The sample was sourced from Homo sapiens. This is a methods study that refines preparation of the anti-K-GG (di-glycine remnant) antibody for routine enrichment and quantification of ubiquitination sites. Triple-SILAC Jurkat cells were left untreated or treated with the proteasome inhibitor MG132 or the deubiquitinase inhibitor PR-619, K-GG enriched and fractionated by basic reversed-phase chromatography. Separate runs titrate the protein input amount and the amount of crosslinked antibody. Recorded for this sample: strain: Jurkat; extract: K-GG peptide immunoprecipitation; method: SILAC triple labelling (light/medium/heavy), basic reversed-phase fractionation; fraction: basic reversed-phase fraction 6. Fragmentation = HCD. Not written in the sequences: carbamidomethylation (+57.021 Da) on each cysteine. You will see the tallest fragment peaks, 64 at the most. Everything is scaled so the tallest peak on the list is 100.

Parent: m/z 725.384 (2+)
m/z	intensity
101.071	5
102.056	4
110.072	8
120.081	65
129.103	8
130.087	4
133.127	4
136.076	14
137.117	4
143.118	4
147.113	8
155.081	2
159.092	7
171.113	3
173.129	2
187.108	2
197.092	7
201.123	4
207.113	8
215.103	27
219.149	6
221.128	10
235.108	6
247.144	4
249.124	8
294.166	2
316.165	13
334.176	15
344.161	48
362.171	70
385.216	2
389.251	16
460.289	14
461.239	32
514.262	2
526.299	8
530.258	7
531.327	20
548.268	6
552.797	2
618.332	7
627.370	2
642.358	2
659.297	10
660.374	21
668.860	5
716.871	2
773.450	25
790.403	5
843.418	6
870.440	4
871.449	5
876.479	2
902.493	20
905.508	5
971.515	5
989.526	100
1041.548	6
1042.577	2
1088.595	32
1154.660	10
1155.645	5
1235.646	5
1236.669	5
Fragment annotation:
389.251	y3
460.289	y4
531.327	y5
660.374	y6
773.450	y7
902.493	y8
989.526	y9
1088.595	y10
618.332	y11++
668.860	y12++
215.103	b2
362.171	b3
461.239	b4
548.268	b5
790.403	b7
642.358	y6-H2O
971.515	y9-H2O
197.092	b2-H2O
344.161	b3-H2O
530.258	b5-H2O
659.297	b6-H2O
187.108	a2
334.176	a3
716.871	precursor-NH3++
219.149	int FV-CO
221.128	int TF-CO
247.144	int FV
249.124	int TF
102.056	immonium E
120.081	immonium F
Best hit: [Acetyl]-ATFVSELEAAKKN [confident]
Modified residues: acetylation on the N-terminus | Calculated mass: 1448.7511 Da | Bonds covered: 10 of 12 | From protein: Transcriptional adapter 1 (TADA1, Q96BN2) | Residues: 2-14 | Order not shown by the fragments: K11-N13